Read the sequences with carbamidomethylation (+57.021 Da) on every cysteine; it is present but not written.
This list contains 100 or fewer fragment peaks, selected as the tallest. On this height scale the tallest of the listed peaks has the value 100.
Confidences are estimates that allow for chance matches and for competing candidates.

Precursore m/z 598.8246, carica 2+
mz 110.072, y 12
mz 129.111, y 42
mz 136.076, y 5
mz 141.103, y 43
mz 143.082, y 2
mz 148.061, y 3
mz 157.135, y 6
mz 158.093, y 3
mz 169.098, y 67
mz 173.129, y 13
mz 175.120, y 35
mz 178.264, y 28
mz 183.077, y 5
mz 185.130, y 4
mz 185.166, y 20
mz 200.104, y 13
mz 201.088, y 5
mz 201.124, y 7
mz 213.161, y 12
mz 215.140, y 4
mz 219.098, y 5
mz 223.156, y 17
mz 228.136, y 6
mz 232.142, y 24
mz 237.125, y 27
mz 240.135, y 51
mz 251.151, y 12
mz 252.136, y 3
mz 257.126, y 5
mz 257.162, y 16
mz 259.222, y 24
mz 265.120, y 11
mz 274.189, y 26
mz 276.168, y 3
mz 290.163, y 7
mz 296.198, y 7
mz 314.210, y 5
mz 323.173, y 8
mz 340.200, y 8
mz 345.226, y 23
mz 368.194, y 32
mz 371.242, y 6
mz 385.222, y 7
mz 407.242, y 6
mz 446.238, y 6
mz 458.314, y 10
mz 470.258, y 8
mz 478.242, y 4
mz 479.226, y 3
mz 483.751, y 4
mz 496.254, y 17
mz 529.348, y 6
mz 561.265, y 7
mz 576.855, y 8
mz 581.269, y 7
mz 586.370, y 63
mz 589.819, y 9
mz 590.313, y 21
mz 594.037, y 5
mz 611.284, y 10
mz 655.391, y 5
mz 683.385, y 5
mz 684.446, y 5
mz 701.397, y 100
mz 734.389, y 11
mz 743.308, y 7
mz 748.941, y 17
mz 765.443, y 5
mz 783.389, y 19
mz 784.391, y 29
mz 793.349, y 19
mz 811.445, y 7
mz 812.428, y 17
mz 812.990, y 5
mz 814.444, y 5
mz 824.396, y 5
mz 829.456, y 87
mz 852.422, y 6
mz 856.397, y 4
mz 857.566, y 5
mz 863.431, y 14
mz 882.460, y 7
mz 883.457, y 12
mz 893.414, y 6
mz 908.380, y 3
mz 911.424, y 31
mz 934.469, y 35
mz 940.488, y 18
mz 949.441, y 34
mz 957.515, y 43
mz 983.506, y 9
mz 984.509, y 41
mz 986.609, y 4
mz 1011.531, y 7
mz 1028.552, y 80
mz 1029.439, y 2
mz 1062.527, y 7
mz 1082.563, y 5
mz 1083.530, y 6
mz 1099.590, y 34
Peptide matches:
1) PAAQQDGAILGR (confident)
Modifications: none; Elemental formula: C50H85N17O17; Calculated mass: 1195.6309 Da; Precursor mass error: +3.1 ppm; Cleavages seen: 11 of 11; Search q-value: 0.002; From protein: L-ornithine N(alpha)-acyltransferase (RHE_CH00390, Q2KD74); Location: 18-29; Protein's organism: Rhizobium etli; Measured neutral mass: 1195.635 Da; Residues the ladder does not order: none
Interpreted peaks: {"701.397": "y7", "829.456": "y8", "1028.552": "y10", "169.098": "b2", "586.370": "y6", "240.135": "b3", "957.515": "y9", "141.103": "a2", "175.120": "y1", "1099.590": "y11", "368.194": "b4", "232.142": "y2", "345.226": "y3", "590.313": "parent-NH3(2+)", "940.488": "y9-NH3", "812.428": "y8-NH3", "496.254": "b5", "200.104": "AQ internal", "611.284": "b6", "458.314": "y4", "589.819": "parent-H2O(2+)", "470.258": "y9-H2O(2+)", "340.200": "a4", "1011.531": "y10-NH3", "811.445": "y8-H2O", "157.135": "AI-CO internal", "852.422": "b9", "529.348": "y5", "683.385": "y7-H2O", "1082.563": "y11-NH3", "257.126": "QQ internal", "478.242": "b5-H2O", "185.130": "AI internal", "479.226": "b5-NH3", "158.093": "y1-NH3", "143.082": "AA internal"}

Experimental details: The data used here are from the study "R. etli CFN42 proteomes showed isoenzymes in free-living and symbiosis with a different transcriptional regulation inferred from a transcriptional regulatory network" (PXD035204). Biological source: Rhizobium etli CFN 42. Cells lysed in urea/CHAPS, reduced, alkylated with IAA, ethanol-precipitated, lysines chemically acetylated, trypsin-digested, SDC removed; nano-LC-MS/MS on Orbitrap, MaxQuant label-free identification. Sample details: strain: CFN42; material: bacteroids from root nodules; setting: symbiosis with Phaseolus vulgaris; time: 18 days post-inoculation. Proteins were subjected to digestion with trypsin. MS/MS on LTQ, fragmentation by HCD.